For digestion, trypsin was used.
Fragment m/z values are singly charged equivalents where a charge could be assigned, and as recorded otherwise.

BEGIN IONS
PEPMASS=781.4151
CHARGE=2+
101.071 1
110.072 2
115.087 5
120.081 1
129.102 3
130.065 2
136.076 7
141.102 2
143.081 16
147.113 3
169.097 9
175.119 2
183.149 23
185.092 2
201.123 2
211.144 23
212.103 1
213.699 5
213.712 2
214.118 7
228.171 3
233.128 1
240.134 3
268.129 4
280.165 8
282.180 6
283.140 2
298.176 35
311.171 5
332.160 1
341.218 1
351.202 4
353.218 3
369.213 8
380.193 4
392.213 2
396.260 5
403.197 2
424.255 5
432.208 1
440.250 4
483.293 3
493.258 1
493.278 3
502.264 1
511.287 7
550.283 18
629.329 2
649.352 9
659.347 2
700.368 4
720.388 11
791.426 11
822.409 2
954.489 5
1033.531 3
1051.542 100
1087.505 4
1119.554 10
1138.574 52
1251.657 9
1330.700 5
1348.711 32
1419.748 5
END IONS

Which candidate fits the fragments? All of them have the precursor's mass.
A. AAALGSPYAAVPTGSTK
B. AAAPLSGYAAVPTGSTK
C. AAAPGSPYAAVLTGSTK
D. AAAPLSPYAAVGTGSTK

D, that is, AAAPLSPYAAVGTGSTK. Totals of matched b and y ions: 7 for A, 13 for B, 10 for C and 18 for D.

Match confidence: 0.99
Ions assigned:
147.113,y(1)
392.213,y(4)
493.258,y(5)
550.283,y(6)
649.352,y(7)
720.388,y(8)
791.426,y(9)
954.489,y(10)
1051.542,y(11)
1138.574,y(12)
1251.657,y(13)
1348.711,y(14)
1419.748,y(15)
143.081,b(2)
214.118,b(3)
311.171,b(4)
424.255,b(5)
511.287,b(6)
129.102,y(1)-H2O
1033.531,y(11)-H2O
1330.700,y(14)-H2O
493.278,b(6)-H2O
115.087,a(2)
396.260,a(5)
483.293,a(6)
141.102,int(AP-CO)
169.097,int(AP)
183.149,int(PL-CO)
185.092,int(SP)
201.123,int(LS)
211.144,int(PL)
240.134,int(AAP)
280.165,int(PLS-H2O)
282.180,int(APL)
298.176,int(PLS)
332.160,int(PYA)
353.218,int(AAPL)
369.213,int(APLS)
403.197,int(PYAA)
502.264,int(PYAAV)
629.329,int(PLSPYA)
136.076,imm Y